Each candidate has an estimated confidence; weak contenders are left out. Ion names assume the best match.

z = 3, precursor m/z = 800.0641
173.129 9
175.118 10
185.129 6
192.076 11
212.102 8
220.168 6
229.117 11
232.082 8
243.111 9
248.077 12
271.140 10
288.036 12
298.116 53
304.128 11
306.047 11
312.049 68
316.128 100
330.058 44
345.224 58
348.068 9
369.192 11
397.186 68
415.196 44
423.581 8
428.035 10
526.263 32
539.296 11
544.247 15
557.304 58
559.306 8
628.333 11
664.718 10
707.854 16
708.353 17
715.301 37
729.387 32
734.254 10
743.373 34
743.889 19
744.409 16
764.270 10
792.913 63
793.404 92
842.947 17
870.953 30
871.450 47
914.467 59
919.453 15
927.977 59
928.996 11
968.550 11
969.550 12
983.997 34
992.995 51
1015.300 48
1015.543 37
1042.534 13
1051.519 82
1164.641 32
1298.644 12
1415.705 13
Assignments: 175.118: y1; 345.224: y3; 557.304: y5; 628.333: y6; 729.387: y7; 914.467: y9; 1051.519: y10; 526.263: y10++; 707.854: y13++; 743.373: y14++; 792.913: y15++; 870.953: y17++; 927.977: y18++; 316.128: b2; 415.196: b3; 544.247: b4; 715.301: b6; 539.296: y5-H2O; 919.453: y18-NH3++; 298.116: b2-H2O; 397.186: b3-H2O; 229.117: int(VE); 271.140: int(NGV); 708.353: y13++ M+1; 871.450: y17++ M+1
Candidate: [Formyl]-WTVENGVVASYIHNATAPDLGR
Posterior probability: 90%
Calculated monoisotopic mass: 2397.1713 Da
Error: -0.4 ppm
Protein's organism: Caulobacter vibrioides
Residues whose order the peaks leave open: W1-T2, S10-I12, N14-A15, P18-D19, L20-G21

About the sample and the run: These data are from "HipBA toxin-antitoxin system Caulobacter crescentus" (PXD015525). Taxonomy: Caulobacter vibrioides NA1000. Recorded for this sample: strain: NA1000; material: cells; genotype: wild type; time: exponential phase; medium: PYE; extract: SCX fraction, IMAC phosphopeptide enrichment. The proteins underwent trypsin digestion. Acquisition details: instrument Q Exactive, fragmentation HCD.